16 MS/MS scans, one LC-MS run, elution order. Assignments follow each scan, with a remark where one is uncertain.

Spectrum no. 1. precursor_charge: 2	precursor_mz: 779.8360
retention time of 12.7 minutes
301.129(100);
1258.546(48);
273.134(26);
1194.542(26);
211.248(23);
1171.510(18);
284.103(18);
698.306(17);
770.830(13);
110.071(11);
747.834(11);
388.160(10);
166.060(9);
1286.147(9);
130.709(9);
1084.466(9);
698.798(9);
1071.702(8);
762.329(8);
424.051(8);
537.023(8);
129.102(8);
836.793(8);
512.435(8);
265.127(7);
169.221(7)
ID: YHSSTSGDEM[Oxidation]TSLK, probability 90%
Modified residues: oxidation on M10
Molecular formula: C63H99N17O27S
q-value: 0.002
Precursor neutral mass: 1557.657 Da
Stretches of unproven order: S4-K14
Peak annotations:
110.071,immonium H
129.102,y1-H2O+
273.134,a2+
301.129,b2+
388.160,b3+
698.306,y13++
747.834,parent-CH4SO++
770.830,parent-H2O++
1171.510,y11+
1194.542,y12-CH4SO+
1258.546,y12+

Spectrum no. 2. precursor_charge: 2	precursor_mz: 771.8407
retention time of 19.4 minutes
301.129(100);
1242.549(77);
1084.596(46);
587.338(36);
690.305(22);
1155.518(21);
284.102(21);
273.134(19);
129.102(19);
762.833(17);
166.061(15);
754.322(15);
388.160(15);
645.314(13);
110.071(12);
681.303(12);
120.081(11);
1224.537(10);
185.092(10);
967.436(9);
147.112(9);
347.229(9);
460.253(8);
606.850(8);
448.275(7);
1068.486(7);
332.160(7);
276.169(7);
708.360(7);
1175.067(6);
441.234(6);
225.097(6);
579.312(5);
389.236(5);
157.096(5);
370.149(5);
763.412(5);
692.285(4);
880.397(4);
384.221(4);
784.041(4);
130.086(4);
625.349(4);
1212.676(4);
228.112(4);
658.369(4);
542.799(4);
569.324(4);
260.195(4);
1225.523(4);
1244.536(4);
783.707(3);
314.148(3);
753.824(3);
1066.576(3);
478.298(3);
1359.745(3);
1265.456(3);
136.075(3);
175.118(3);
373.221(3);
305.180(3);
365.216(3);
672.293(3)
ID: YHSSTSGDEMTSLK, probability 99%
Modified residues: none
Molecular formula: C63H99N17O26S
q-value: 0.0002
Precursor neutral mass: 1541.667 Da
Stretches of unproven order: G7-D8
Peak annotations:
110.071,immonium H
129.102,y1-H2O+
130.086,y1-NH3+
136.075,immonium Y
147.112,y1+
225.097,int(HS)
260.195,y2+
273.134,a2+
301.129,b2+
347.229,y3+
370.149,b3-H2O+
388.160,b3+
448.275,y4+
579.312,y5+
681.303,y13-H2O++
690.305,y13++
708.360,y6+
762.833,parent-H2O++
880.397,y8+
967.436,y9+
1068.486,y10+
1155.518,y11+
1224.537,y12-H2O+
1225.523,y12-NH3+
1242.549,y12+
Likely co-fragmented peptide: SPFKPTIKPAGDASK/2 at m/z 772.43, with b2+ 185.092, y3+ 305.180, b3+ 332.160, b4+ 460.253, y7+ 645.314, y11+ 1084.596

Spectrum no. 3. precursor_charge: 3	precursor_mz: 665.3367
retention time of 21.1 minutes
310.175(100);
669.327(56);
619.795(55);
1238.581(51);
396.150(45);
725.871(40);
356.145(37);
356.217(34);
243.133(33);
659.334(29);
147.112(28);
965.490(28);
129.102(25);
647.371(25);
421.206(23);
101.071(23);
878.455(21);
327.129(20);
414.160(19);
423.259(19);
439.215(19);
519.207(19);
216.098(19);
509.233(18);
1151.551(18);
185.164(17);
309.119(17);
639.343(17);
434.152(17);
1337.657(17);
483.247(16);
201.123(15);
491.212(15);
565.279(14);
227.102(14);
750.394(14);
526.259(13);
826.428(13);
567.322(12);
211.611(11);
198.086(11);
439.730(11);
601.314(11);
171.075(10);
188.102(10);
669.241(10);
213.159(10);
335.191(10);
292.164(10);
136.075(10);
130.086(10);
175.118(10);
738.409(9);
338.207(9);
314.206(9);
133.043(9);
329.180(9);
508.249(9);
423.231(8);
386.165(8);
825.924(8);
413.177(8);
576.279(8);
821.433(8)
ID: QSQSIIVSGESGAGKTESTK, probability 99%
Modified residues: none
Molecular formula: C81H140N24O34
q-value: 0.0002
Precursor neutral mass: 1992.988 Da
Stretches of unproven order: Q1-S2, S4-I5, G9-E10, G14-K15, T16-E17, S18-T19
Peak annotations:
101.071,a1+
129.102,y1-H2O+
130.086,y1-NH3+
147.112,y1+
185.164,int(IV-CO)
188.102,a2+
198.086,b2-H2O+
201.123,int(SI)
213.159,int(IV)
216.098,b2+
314.206,int(SII)
327.129,b3-NH3+
329.180,int(QSI)
335.191,y3+
413.177,b4-H2O+
414.160,b4-NH3+
439.730,y9++
483.247,y10++
526.259,b5-H2O+
565.279,y5+
576.279,y12++
619.795,y13++
639.343,b6-H2O+
659.334,parent-H2O+++
669.327,y14++
725.871,y15++
738.409,b7-H2O+
750.394,y7+
821.433,y8+
825.924,y17++
826.428,b8-NH3+
878.455,y9+
965.490,y10+
1151.551,y12+
1238.581,y13+
1337.657,y14+

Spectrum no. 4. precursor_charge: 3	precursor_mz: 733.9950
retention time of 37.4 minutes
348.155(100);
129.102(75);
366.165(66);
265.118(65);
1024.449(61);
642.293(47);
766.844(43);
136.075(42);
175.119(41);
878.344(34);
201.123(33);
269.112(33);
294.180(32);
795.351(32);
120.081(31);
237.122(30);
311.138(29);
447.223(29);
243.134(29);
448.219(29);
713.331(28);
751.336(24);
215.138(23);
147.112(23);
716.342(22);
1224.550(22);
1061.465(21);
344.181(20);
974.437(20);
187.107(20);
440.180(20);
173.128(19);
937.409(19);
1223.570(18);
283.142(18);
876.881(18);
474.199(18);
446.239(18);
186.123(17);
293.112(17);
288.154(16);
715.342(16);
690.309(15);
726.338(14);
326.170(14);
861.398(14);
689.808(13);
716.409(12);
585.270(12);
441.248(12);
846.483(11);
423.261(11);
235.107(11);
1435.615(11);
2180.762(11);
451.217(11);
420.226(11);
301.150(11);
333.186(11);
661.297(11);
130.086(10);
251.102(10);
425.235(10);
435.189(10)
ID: GKDFYGPGGPYSNFAGHDASR, probability 90%
Modified residues: none
Molecular formula: C98H134N28O31
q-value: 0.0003
Precursor neutral mass: 2198.963 Da
Stretches of unproven order: G1-K2, N13-F14, A19-S20
Peak annotations:
120.081,immonium F
136.075,immonium Y
175.119,y1+
186.123,b2+
283.142,b3-H2O+
301.150,b3+
333.186,y3+
348.155,int(PYS)
420.226,a4+
448.219,b4+
585.270,y5+
642.293,y6+
661.297,y12++
689.808,y13++
690.309,y13++ iso1
713.331,y7+
766.844,y15++
795.351,y16++
861.398,b9-H2O+
876.881,b17++
974.437,y9+
1061.465,y10+
1224.550,y11+
1435.615,y14+
Likely co-fragmented peptide: LETVSWSC[Carbamidomethyl]QASAK/2 at m/z 733.85, with y1+ 147.112, b2+ 243.134, b3+ 344.181, y7+ 751.336, y8+ 937.409, y9+ 1024.449

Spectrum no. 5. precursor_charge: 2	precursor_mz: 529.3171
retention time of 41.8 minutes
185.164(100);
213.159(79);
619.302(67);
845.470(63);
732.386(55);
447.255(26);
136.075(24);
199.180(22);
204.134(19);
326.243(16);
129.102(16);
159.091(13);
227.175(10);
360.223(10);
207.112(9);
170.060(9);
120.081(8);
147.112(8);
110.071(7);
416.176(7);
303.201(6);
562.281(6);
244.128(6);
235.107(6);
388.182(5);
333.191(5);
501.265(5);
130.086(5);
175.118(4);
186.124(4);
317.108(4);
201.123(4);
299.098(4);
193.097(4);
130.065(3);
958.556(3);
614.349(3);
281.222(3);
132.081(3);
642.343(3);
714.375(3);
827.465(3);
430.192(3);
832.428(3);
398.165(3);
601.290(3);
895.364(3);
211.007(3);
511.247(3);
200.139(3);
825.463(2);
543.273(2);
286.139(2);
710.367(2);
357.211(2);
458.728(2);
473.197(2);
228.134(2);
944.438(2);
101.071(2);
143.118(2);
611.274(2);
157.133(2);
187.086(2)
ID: VIILGDSGVGK, probability 95%
Modified residues: none
Molecular formula: C47H84N12O15
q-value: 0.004
Precursor neutral mass: 1056.620 Da
Stretches of unproven order: none
Peak annotations:
129.102,y1-H2O+
130.086,y1-NH3+
147.112,y1+
185.164,a2+
186.124,y2-H2O+
199.180,int(II-CO)
204.134,y2+
213.159,b2+
227.175,int(II)
244.128,int(SGV)
286.139,int(LGD)
303.201,y3+
317.108,int(GDSG)
326.243,b3+
360.223,y4+
447.255,y5+
562.281,y6+
601.290,y7-H2O+
619.302,y7+
714.375,y8-H2O+
732.386,y8+
827.465,y9-H2O+
845.470,y9+
958.556,y10+

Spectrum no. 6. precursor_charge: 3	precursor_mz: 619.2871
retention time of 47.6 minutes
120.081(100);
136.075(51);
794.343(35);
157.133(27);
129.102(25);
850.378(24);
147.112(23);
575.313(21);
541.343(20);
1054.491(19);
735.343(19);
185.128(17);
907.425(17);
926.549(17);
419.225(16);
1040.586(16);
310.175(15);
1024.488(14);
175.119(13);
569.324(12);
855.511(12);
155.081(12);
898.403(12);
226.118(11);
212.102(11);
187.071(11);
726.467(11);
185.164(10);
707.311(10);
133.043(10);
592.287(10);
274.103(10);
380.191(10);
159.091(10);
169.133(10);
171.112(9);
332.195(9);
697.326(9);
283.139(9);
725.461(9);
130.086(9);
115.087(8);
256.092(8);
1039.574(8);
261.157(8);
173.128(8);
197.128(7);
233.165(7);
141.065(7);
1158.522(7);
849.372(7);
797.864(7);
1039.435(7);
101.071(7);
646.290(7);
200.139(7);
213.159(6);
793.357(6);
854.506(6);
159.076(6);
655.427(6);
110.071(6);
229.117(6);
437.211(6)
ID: GGFPGPQGPYYC[Carbamidomethyl]GVGTNK, probability 90%
Modified residues: carbamidomethylation on C12
Molecular formula: C83H118N22O25S
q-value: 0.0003
Precursor neutral mass: 1854.839 Da
Stretches of unproven order: G1-F3, P4-G8, P9-Y10, G13-V14, G15-T16
Peak annotations:
101.071,immonium Q
120.081,immonium F
129.102,y1-H2O+
130.086,y1-NH3+
133.043,immonium C(cam)
136.075,immonium Y
147.112,y1+
261.157,y2+
283.139,int(GPQ)
380.191,int(PGPQ)
419.225,y4+
437.211,int(PGPQG)
575.313,y6+
735.343,y7+
797.864,y15++
898.403,y8+
1158.522,y10+

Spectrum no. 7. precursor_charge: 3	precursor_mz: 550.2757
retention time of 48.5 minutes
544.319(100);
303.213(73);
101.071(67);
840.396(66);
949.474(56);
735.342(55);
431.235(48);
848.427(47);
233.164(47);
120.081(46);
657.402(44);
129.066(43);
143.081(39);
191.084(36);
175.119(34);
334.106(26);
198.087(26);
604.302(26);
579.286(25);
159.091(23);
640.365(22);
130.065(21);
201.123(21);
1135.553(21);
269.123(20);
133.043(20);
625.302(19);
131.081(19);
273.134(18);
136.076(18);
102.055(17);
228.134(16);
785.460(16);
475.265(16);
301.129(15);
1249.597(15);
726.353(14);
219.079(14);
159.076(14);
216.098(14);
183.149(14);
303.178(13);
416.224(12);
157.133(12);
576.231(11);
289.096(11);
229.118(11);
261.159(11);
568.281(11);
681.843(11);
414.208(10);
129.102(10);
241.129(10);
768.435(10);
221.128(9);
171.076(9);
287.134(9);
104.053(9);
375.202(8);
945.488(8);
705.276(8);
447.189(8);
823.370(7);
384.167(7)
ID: GASAINWTLMEGDKR, probability 99%
Modified residues: none
Molecular formula: C70H113N21O23S
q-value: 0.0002
Precursor neutral mass: 1647.805 Da
Stretches of unproven order: G1-A2, G12-D13
Peak annotations:
101.071,a2+
102.055,immonium E
104.053,immonium M
129.066,b2+
159.091,immonium W
175.119,y1+
198.087,b3-H2O+
216.098,b3+
269.123,b4-H2O+
287.134,b4+
303.213,y2+
475.265,y4+
568.281,y9++
604.302,y5+
625.302,y10++
681.843,y11++
735.342,y6+
848.427,y7+
949.474,y8+
1135.553,y9+
1249.597,y10+
Likely co-fragmented peptide: SMDLEEC[Carbamidomethyl]QIIQQR/3 at m/z 550.59, with b2+ 219.079, y2+ 303.178, b3+ 334.106, y3+ 431.235, b4+ 447.189, y4+ 544.319, b5+ 576.231, y5+ 657.402, b6+ 705.276, y6+ 785.460, y7+ 945.488

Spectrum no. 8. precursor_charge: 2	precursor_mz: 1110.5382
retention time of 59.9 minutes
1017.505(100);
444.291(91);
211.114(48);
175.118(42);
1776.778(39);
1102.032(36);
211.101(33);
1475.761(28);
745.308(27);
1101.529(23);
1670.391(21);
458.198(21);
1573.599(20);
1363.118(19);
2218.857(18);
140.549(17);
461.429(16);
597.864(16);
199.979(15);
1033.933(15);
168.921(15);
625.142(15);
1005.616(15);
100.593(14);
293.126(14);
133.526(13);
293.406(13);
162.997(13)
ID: ADRDEASPYAAMLAAQDVAVR, probability 90%
Modified residues: none
Molecular formula: C93H150N28O33S
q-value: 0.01
Precursor neutral mass: 2219.062 Da
Stretches of unproven order: A1-D2, R3-D4, E5-S7, P8-D17, V18-V20
Peak annotations:
175.118,y1+
444.291,y4+
458.198,b4+
745.308,b7+
1017.505,y19++
1101.529,parent-H2O++
1102.032,parent-NH3++
1475.761,y14+
1776.778,b17+

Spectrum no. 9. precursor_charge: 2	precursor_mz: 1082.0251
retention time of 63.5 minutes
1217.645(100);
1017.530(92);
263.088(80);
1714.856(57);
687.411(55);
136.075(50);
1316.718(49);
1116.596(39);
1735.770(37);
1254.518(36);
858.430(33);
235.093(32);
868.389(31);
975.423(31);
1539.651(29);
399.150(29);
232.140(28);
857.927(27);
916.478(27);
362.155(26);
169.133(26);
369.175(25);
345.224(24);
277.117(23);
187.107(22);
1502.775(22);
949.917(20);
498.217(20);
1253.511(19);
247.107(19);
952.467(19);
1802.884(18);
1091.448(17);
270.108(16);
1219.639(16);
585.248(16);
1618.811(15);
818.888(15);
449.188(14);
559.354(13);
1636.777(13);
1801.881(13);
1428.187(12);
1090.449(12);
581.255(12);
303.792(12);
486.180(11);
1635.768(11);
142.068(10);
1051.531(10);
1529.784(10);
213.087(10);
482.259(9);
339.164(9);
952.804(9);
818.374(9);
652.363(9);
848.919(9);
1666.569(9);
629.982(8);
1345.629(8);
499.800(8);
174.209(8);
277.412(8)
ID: MMVSPDGEVTVTNDGATILGR, probability 99%
Modified residues: none
Molecular formula: C89H151N25O33S2
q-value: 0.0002
Precursor neutral mass: 2162.036 Da
Stretches of unproven order: P5-D6, G7-E8, N13-D14, G15-A16, T17-I18, G20-R21
Peak annotations:
187.107,int(VS)
213.087,int(PD)
232.140,y2+
235.093,a2+
263.088,b2+
270.108,int(PDG)
345.224,y3+
362.155,b3+
399.150,int(PDGE)
449.188,b4+
498.217,int(PDGEV)
559.354,y5+
687.411,y7+
848.919,y17-H2O++
857.927,y17++
858.430,y17++ iso1
916.478,y9+
1017.530,y10+
1116.596,y11+
1217.645,y12+
1316.718,y13+
1502.775,y15+
1714.856,y17+
1801.881,y18+
1802.884,y18+ iso1

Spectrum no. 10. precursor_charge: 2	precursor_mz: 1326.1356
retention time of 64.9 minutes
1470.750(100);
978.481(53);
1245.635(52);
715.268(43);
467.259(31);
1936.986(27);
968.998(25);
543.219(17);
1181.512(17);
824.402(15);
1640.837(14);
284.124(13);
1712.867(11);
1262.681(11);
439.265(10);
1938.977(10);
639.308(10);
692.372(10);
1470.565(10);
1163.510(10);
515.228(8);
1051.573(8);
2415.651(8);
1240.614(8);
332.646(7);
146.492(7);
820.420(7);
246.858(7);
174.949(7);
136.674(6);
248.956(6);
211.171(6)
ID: GDPGEMGAPGAAGLPGAPGLPGPPGPM[Oxidation]GPR, probability 60%
Precursor neutral mass: 2650.257 Da
Peak annotations:
284.124,int(PGE)
467.259,int(PGAAGL)
543.219,int(PGEMGA)
715.268,b8+
824.402,y8+
968.998,y22++
978.481,y10+
1163.510,b14-H2O+
1181.512,b14+
1245.635,y13+
1470.750,y16+
1640.837,y18+
1936.986,y22+

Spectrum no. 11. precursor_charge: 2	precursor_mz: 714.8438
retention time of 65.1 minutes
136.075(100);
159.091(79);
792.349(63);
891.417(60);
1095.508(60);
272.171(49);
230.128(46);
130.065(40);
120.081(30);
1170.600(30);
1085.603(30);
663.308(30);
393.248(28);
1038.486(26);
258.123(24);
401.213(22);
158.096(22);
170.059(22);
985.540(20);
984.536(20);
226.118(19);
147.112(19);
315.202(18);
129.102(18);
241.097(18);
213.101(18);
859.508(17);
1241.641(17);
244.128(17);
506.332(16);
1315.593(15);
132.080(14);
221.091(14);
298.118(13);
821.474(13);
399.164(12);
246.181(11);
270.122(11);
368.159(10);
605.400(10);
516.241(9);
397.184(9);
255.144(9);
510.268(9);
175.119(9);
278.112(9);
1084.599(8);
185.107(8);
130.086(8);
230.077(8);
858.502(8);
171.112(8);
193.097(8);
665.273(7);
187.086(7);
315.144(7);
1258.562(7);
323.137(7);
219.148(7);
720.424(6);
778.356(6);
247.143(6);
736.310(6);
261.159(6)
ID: LGYGFVEFDEPR, probability 99%
Modified residues: none
Molecular formula: C67H93N15O20
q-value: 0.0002
Precursor neutral mass: 1427.673 Da
Stretches of unproven order: none
Peak annotations:
120.081,immonium F
136.075,immonium Y
171.112,b2+
175.119,y1+
255.144,y2-NH3+
272.171,y2+
278.112,int(GYG)
368.159,int(YGF)
401.213,y3+
516.241,y4+
663.308,y5+
792.349,y6+
891.417,y7+
1038.486,y8+
1095.508,y9+
1258.562,y10+
1315.593,y11+
Likely co-fragmented peptide: WAGEYTDVIFVK/2 at m/z 714.37, with y1+ 147.112, y2+ 246.181, b2+ 258.123, b3+ 315.144, y3+ 393.248, y4+ 506.332, y5+ 605.400, y6+ 720.424, y7+ 821.474, y8+ 984.536, y10+ 1170.600, y11+ 1241.641

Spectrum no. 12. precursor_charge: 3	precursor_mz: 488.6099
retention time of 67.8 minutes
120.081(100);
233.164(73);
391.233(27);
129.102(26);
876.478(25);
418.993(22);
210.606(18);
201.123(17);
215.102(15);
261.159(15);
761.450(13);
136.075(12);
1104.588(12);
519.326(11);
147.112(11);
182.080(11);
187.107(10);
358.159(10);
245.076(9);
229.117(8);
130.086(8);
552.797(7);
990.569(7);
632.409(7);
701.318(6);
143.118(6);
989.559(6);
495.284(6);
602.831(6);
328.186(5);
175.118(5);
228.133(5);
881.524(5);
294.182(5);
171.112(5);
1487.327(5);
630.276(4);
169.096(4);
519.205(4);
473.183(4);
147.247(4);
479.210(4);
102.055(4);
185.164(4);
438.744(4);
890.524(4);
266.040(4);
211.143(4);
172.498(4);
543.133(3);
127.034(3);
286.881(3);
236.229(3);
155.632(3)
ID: FIVDIEDIKPFK, probability 98%
Modified residues: none
Molecular formula: C71H110N14O19
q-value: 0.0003
Precursor neutral mass: 1462.808 Da
Stretches of unproven order: F1-I2, E6-D7
Peak annotations:
102.055,immonium E
120.081,immonium F
129.102,y1-H2O+
130.086,y1-NH3+
147.112,y1+
187.107,int(VD-CO)
201.123,int(DI-CO)
215.102,int(VD)
229.117,int(DI)
233.164,a2+
245.076,int(ED)
261.159,b2+
294.182,y2+
328.186,int(IVD)
358.159,int(DIE)
391.233,y3+
438.744,y7++
473.183,int(DIED)
495.284,y8++
519.326,y4+
552.797,y9++
632.409,y5+
876.478,y7+
989.559,y8+
990.569,y8+ iso1
1104.588,y9+

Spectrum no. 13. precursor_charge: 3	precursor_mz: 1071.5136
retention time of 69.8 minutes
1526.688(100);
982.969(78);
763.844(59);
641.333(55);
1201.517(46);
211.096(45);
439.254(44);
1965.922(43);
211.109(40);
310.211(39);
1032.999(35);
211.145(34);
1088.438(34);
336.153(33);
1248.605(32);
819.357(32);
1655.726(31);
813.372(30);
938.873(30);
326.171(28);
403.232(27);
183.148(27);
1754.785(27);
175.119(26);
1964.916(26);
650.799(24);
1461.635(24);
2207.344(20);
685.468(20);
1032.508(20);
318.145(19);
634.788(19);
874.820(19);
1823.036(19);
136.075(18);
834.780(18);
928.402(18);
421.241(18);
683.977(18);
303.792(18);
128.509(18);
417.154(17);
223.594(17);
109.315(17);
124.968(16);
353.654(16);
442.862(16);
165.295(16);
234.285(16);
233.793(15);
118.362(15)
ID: YATIC[Carbamidomethyl]QQNGIVPIVEPEVLC[Carbamidomethyl]DGDHSLER, probability 90%
Modified residues: carbamidomethylation on C5 and carbamidomethylation on C20
Molecular formula: C137H218N38O47S2
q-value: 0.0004
Precursor neutral mass: 3211.519 Da
Stretches of unproven order: Y1-T3, I4-I10, P12-I13, P16-E17, G22-D23, H24-E27
Peak annotations:
136.075,immonium Y
175.119,y1+
183.148,int(PI-CO)
211.145,int(PI)
310.211,int(IVP)
318.145,b3-H2O+
326.171,int(VEP)
336.153,b3+
417.154,int(C[Carbamidomethyl]QQ)
439.254,int(PIVE)
641.333,y5+
650.799,y11++
763.844,y13++
813.372,y7+
819.357,y14-H2O++
928.402,y8+
982.969,y17++
1032.508,y18++
1088.438,y9+
1201.517,y10+
1248.605,b11+
1526.688,y13+
1655.726,y14+
1754.785,y15+
1964.916,y17+
1965.922,y17+ iso1

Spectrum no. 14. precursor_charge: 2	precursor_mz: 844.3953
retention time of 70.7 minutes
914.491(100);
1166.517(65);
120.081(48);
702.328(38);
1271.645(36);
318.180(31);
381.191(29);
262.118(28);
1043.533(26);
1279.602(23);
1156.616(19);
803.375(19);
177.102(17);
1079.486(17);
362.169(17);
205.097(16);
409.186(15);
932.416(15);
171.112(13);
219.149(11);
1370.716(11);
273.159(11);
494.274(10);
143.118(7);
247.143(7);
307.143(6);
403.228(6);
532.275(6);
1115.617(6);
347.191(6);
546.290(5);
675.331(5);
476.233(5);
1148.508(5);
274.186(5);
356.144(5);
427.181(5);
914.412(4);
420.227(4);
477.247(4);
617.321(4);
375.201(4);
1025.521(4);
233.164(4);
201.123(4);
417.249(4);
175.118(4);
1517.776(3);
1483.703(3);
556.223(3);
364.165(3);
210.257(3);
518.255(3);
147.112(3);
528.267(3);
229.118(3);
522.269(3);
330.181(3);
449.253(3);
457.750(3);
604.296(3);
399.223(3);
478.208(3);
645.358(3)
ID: GFGFISFETPEEAEK, probability 99%
Modified residues: none
Molecular formula: C78H110N16O26
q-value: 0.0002
Precursor neutral mass: 1686.776 Da
Stretches of unproven order: G1-F2, P10-E11, A13-E14
Peak annotations:
120.081,immonium F
147.112,y1+
177.102,a2+
201.123,int(IS)
205.097,b2+
262.118,b3+
318.180,int(GFI)
347.191,y3+
356.144,int(PEE)
381.191,a4+
409.186,b4+
427.181,int(PEEA)
476.233,y4+
494.274,a5+
522.269,b5+
556.223,int(PEEAE)
702.328,y6+
803.375,y7+
914.412,y8-H2O+
932.416,y8+
1079.486,y9+
1148.508,y10-H2O+
1166.517,y10+
1279.602,y11+
1483.703,y13+

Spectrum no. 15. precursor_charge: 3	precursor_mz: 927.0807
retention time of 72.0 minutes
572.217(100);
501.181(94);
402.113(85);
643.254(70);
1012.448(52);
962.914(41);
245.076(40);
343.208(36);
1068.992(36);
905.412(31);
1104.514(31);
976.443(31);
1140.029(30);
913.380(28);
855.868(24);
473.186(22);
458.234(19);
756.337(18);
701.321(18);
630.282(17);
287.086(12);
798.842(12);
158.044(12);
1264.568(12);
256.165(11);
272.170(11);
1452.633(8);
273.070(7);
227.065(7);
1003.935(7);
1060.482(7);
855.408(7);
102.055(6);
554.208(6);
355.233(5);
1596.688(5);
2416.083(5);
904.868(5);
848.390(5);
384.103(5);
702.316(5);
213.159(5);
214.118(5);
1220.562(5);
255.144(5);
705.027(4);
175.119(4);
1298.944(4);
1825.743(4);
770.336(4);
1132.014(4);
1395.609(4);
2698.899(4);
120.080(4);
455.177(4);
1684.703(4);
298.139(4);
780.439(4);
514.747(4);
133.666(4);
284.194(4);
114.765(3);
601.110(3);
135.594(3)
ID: [Acetyl]-DDEVAALVVDNGSGMC[Carbamidomethyl]KAGFAGDDAPR, probability 99%
Modified residues: acetylation on the N-terminus and carbamidomethylation on C16
Molecular formula: C114H179N33O44S2
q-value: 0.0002
Precursor neutral mass: 2778.220 Da
Stretches of unproven order: C16-K17, G22-D23
Peak annotations:
102.055,immonium E
120.080,immonium F
158.044,b1+
175.119,y1+
213.159,int(LV)
245.076,a2+
255.144,y2-NH3+
256.165,int(AAL)
272.170,y2+
273.070,b2+
284.194,int(ALV)
343.208,y3+
355.233,int(VAAL)
384.103,b3-H2O+
402.113,b3+
458.234,y4+
473.186,a4+
501.181,b4+
554.208,b5-H2O+
572.217,b5+
630.282,y6+
643.254,b6+
701.321,y7+
756.337,b7+
770.336,y15++
798.842,y16++
848.390,y8+
855.408,b8+
855.868,y17++
904.868,y18-NH3++
905.412,y9+
913.380,y18++
962.914,y19++
976.443,y10+
1003.935,y20-NH3++
1012.448,y20++
1060.482,y21-NH3++
1068.992,y21++
1104.514,y22++
1140.029,y23++
1264.568,y12+
1395.609,y13+
1452.633,y14+
1596.688,y16+
1825.743,y18+

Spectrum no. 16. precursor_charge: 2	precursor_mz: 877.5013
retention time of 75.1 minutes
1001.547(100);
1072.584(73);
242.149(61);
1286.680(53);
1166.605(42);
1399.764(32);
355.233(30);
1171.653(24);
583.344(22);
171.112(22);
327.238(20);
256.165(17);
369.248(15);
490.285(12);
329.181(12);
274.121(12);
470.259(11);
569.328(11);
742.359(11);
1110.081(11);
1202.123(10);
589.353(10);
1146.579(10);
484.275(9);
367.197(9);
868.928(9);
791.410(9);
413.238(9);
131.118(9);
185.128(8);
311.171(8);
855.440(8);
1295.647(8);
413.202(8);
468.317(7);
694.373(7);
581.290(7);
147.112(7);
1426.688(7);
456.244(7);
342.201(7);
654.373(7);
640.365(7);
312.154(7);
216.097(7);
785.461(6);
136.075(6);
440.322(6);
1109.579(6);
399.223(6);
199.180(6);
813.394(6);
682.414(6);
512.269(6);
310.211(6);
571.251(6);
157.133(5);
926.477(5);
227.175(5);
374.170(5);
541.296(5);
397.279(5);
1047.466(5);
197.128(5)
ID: VAALLDVAPLSDVTEIK, probability 99%
Modified residues: none
Molecular formula: C79H136N18O26
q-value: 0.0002
Precursor neutral mass: 1752.988 Da
Stretches of unproven order: V1-A2, P9-L10, S11-D12, T14-I16
Peak annotations:
147.112,y1+
157.133,int(AL-CO)
171.112,b2+
185.128,int(AL)
199.180,int(LL-CO)
227.175,int(LL)
242.149,b3+
256.165,int(AAL)
327.238,a4+
342.201,int(LLD)
355.233,b4+
369.248,int(AALL)
399.223,int(LDVA)
413.202,int(PLSD)
413.238,int(ALLD)
440.322,a5+
468.317,b5+
490.285,y4+
512.269,int(PLSDV)
583.344,b6+
589.353,y5+
682.414,b7+
791.410,y7+
1001.547,y9+
1072.584,y10+
1171.653,y11+
1286.680,y12+
1399.764,y13+
Likely co-fragmented peptide: QSLMEPEFVITDFAK/2 at m/z 877.94, with b2+ 216.097, b3+ 329.181, y5+ 581.290, y6+ 694.373, y10+ 1166.605, y11+ 1295.647, y12+ 1426.688

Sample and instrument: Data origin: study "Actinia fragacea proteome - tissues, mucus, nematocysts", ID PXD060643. Sampled organism(s): Actinia fragacea. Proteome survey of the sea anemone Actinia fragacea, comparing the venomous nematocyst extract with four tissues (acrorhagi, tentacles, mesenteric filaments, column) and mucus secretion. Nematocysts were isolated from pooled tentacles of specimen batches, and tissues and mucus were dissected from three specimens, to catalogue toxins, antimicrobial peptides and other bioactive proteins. Experimental condition: material: nematocysts; extract: SDT buffer protein extract, trypsin digest. The digesting enzyme was trypsin. Spectra from Q Exactive HF.